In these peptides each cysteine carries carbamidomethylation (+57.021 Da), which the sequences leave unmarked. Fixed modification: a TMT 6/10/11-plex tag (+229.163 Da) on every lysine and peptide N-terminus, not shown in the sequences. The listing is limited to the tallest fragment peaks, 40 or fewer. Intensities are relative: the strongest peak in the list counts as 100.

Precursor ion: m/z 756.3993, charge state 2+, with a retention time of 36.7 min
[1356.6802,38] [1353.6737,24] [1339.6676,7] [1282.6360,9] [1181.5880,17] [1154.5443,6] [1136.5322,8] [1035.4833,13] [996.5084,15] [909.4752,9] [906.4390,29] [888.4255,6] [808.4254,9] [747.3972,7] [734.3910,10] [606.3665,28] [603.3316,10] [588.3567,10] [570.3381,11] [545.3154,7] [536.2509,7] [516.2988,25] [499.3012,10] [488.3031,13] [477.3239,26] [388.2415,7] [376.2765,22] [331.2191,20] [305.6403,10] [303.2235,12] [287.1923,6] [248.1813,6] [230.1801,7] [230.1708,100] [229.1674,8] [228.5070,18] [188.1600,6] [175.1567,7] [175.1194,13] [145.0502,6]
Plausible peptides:
1) TGQSTSDETK 99%
Modifications: only the fixed ones
Formula: C56[13C]8H108N14[15N]2O25
Theoretical neutral mass: 1510.7881 Da
Share of listed intensity explained: 64%
Cleavages seen: 8 of 9
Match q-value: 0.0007
Precursor neutral mass: 1510.784 Da
Peptide ends: one end was not made by the enzyme
Marked peaks:
- 230.1708: whole tag
- 303.2235: a1
- 331.2191: b1
- 376.2765: y1
- 388.2415: b2
- 477.3239: y2
- 488.3031: a3
- 516.2988: b3
- 588.3567: y3-H2O
- 603.3316: b4
- 606.3665: y3
- 747.3972: prec-H2O++
- 808.4254: y5
- 888.4255: b7-H2O
- 906.4390: b7
- 909.4752: y6
- 996.5084: y7
- 1035.4833: b8
- 1136.5322: b9
- 1181.5880: y9

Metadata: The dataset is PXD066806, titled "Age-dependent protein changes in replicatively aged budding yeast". Species sampled: Saccharomyces cerevisiae. Experimental condition: strain: BY4743 (diploid); material: isolated nuclei. Digest: trypsin. For these measurements the instrument was Q Exactive.